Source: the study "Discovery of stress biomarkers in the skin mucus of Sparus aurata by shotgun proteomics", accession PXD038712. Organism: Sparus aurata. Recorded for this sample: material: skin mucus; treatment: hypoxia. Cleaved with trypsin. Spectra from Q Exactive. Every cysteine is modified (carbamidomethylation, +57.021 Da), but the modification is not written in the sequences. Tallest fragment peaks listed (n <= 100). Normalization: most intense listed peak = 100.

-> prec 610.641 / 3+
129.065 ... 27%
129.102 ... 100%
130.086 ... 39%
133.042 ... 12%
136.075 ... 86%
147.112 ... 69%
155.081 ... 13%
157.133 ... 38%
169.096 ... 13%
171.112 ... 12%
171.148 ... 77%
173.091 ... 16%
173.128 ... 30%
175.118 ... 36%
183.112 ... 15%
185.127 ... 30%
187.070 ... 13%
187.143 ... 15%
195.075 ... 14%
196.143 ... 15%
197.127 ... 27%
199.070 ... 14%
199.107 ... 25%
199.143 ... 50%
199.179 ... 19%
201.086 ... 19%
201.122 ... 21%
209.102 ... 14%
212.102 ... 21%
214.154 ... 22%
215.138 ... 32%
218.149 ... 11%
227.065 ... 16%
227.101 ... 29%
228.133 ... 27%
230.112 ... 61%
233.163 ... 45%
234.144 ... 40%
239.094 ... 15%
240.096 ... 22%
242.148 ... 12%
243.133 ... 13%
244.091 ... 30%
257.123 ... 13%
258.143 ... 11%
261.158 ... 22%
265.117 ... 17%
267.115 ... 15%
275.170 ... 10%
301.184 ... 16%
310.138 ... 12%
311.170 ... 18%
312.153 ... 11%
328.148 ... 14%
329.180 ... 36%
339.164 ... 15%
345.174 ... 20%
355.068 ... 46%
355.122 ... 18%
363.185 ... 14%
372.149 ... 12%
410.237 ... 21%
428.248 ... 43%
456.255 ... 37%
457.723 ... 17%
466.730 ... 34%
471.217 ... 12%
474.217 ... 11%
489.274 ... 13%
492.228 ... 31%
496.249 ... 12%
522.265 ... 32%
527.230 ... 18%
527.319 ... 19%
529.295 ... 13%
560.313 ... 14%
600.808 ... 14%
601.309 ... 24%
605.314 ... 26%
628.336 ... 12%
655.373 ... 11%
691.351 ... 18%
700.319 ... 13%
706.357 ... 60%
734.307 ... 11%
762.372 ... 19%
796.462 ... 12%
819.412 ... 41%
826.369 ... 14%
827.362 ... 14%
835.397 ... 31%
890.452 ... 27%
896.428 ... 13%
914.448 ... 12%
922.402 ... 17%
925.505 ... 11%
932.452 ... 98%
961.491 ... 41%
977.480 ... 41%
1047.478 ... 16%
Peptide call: VVTQVQQDPETLEESK
Conf.: 0.99
PTMs: none
Molecular formula: C77H128N20O31
Share of listed intensity explained: 38%
Bond coverage: 13 of 15
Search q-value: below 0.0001
Source protein: Envoplakin-like (LOC115575925, A0A671TZM8)
Protein's organism: Sparus aurata
Neutral mass: 1828.901 Da
Explained peaks:
- 129.102: y1-H2O
- 130.086: y1-NH3
- 147.112: y1
- 171.148: a2
- 173.091: y3-H2O++
- 199.143: b2
- 234.144: y2
- 310.138: internal PET-H2O
- 311.170: internal VTQ-H2O
- 328.148: internal PET
- 329.180: internal VTQ
- 345.174: y3-H2O
- 363.185: y3
- 372.149: internal QQD
- 410.237: b4-H2O
- 428.248: b4
- 457.723: y8-H2O++
- 466.730: y8++
- 471.217: internal VQQD
- 474.217: y4-H2O
- 492.228: y4
- 527.319: b5
- 605.314: y5
- 655.373: b6
- 706.357: y6
- 835.397: y7
- 914.448: y8-H2O
- 932.452: y8
- 1047.478: y9